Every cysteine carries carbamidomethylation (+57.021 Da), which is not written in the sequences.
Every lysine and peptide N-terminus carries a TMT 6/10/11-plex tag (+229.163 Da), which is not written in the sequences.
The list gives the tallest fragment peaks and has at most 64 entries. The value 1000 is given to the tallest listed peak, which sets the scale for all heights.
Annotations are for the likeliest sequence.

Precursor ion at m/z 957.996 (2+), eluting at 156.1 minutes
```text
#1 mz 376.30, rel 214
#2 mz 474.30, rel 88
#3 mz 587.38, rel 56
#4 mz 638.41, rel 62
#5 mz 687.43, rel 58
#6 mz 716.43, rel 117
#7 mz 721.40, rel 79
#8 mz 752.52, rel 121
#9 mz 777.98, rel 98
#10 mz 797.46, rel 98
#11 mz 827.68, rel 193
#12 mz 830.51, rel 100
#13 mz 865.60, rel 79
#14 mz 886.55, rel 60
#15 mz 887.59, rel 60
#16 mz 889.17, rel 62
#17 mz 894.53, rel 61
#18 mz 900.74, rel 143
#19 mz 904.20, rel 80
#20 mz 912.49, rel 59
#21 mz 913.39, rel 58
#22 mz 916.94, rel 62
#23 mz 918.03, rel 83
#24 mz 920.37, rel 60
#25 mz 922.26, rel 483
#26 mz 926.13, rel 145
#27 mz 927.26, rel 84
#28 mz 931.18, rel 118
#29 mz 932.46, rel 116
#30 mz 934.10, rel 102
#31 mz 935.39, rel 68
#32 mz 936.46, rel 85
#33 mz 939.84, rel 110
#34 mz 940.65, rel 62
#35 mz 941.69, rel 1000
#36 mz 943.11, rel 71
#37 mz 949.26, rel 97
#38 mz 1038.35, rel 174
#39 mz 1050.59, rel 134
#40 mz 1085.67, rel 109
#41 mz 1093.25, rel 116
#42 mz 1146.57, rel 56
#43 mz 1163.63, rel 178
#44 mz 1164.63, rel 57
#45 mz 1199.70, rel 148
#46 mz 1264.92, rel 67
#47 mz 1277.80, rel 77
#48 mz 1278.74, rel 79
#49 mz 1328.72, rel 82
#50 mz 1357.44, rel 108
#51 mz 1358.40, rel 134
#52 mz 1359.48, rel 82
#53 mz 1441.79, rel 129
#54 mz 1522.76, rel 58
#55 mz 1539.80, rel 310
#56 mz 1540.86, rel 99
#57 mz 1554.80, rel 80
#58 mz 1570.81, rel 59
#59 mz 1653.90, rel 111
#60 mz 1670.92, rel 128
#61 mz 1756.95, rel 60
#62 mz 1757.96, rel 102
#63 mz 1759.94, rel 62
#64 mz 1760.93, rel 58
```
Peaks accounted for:
mz,ion
376.30,y1 +K
638.41,y3 +FD
752.52,y4 +N
865.60,y5 +I
1085.67,y7 +GY
1199.70,y8 +N
1328.72,y9 +E
1441.79,y10 +L
721.40,y10++
1570.81,y11 +E
474.30,b2 +DE
587.38,b3 +L
716.43,b4 +E
830.51,b5 +N
1050.59,b7 +GY
1163.63,b8 +I
1277.80,b9 +N
1539.80,b11 +FD
1146.57,b8-NH3
1522.76,b11-NH3
949.26,precursor-H2O++
1164.63,b8 M+1
1540.86,b11 M+1
First choice: DELENGYINFDK
Estimated confidence: firm, 99%
Modifications: only the fixed ones | Intensity explained: 33% | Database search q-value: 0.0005 | Protein's organism: Mus musculus | Measured neutral mass: 1913.977 Da

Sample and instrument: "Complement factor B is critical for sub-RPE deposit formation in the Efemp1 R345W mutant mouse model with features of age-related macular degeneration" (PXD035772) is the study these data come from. Species of origin: Mus musculus. Peptides were produced with trypsin as the protease. Spectra were acquired by CID fragmentation; the instrument was Orbitrap Fusion Lumos. Expect fragment mass errors of up to 0.5 m/z.